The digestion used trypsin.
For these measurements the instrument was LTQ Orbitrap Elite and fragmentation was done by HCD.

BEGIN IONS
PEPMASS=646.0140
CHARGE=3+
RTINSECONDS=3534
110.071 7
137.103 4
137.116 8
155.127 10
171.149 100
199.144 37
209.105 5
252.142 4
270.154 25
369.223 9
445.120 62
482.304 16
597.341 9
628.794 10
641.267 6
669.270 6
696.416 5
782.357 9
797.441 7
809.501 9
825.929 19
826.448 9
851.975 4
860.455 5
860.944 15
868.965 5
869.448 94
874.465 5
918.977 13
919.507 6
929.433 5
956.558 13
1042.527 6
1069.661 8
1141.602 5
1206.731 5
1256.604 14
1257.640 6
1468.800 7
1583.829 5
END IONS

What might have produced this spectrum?
1. VVSGGTDNHLFLVDLVDK(+8.01): very strong

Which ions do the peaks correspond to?
110.071,imm H
137.116,y1-H2O
155.127,y1
171.149,a2
199.144,b2
252.142,y2-H2O
270.154,y2
369.223,y3
482.304,y4
597.341,y5
809.501,y7
825.929,y15²⁺
860.455,y16-H2O²⁺
860.944,y16-NH3²⁺
869.448,y16²⁺
918.977,y17²⁺
956.558,y8

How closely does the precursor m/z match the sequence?
Theory gives m/z 646.0137; the error is then +0.5 ppm.

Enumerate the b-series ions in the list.
b2.

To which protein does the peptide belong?
Serine hydroxymethyltransferase (glyA, Q8XA55), residues 309 to 326.